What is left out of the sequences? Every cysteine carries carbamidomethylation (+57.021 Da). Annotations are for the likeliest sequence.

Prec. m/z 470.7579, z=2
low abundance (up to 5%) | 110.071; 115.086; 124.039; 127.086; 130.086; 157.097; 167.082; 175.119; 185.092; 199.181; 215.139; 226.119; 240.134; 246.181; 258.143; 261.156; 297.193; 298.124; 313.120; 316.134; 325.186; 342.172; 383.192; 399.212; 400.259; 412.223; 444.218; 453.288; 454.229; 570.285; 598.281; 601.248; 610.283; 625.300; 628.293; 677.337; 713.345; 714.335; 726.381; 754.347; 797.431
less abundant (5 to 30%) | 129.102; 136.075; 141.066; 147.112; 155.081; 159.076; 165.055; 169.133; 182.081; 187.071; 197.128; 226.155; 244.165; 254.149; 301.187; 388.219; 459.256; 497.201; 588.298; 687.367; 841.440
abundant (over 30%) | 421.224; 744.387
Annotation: {"147.112": "y(1) +K", "244.165": "y(2) +P", "301.187": "y(3) +G", "388.219": "y(4) +S", "459.256": "y(5) +A", "588.298": "y(6) +E", "687.367": "y(7) +V", "744.387": "y(8) +G", "841.440": "y(9) +P", "421.224": "y(9)++", "197.128": "b(2) +VP", "254.149": "b(3) +G", "129.102": "y(1)-H2O", "130.086": "y(1)-NH3", "570.285": "y(6)-H2O", "726.381": "y(8)-H2O", "412.223": "y(9)-H2O++", "169.133": "a(2)", "226.155": "a(3)", "127.086": "internal PG-CO", "141.066": "internal AS-H2O", "155.081": "internal PG", "157.097": "internal GV", "159.076": "internal AS", "383.192": "internal PGVE", "454.229": "internal PGVEA"}
Peptide: VPGVEASGPK
ID confidence: confident, 99%
Elemental formula: C41H69N11O14
Mass error: -1.4 ppm
Bonds covered: 9 of 9
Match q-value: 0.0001
From protein: AHNAK nucleoprotein (Ahnak, E9Q616)
Protein positions: 4925-4934
Taxon: Mus musculus
Observed mass: 939.501 Da
Residues whose order the peaks leave open: none

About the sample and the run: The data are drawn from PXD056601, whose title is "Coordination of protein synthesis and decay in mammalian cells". The biological material was derived from Mus musculus. Enzyme: trypsin. For these measurements the instrument was Orbitrap Exploris 480 and fragmentation was done by HCD.